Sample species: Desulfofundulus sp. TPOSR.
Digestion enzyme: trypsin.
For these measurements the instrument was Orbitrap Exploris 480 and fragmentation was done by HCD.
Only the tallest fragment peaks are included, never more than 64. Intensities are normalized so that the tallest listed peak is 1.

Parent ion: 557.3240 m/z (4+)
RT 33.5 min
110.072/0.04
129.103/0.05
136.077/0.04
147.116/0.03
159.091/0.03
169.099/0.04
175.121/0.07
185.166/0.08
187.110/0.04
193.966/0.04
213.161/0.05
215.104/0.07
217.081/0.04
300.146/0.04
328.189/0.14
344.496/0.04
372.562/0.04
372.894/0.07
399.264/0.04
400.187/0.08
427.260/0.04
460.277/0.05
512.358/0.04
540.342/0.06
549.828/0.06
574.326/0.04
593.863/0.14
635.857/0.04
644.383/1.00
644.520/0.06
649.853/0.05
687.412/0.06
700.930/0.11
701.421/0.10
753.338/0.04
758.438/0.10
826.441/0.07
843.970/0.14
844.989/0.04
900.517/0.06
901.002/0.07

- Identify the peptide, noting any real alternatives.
  1) VDLVLGNDITAPVAIKEFRR (prob. 99%)

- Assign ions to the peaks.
  y11²⁺	644.38
b3	328.19
y10²⁺	593.86
y15²⁺	843.97
y12²⁺	700.93
y13²⁺	758.44
internal LV-CO	185.17
internal LGND	400.19
y1	175.12
b2	215.10
b8	826.44
y16²⁺	900.52
b5	540.34
y9-NH3²⁺	549.83
internal LV	213.16
y7²⁺	460.28
y11-NH3²⁺	635.86
y9³⁺	372.56
a4	399.26
b4	427.26
a2	187.11
internal AP	169.10

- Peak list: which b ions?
  b2, b3, b4, b5 and b8.